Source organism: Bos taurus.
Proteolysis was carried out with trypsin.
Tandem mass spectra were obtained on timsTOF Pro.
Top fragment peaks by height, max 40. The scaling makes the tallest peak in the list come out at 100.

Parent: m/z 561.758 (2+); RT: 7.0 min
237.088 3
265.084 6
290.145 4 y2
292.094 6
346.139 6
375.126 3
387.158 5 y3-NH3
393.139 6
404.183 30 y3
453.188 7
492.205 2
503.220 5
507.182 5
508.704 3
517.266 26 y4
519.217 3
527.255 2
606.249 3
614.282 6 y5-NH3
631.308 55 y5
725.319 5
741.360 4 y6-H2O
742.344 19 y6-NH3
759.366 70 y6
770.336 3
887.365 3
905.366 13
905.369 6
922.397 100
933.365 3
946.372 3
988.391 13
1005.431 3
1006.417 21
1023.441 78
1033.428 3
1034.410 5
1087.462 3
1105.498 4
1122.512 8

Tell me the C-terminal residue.
It is arginine (R).

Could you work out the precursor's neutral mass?
(m/z − 1.00728) × 2 = 1121.501 Da.

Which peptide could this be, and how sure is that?
MTMQNLNDR (confidence 0.90)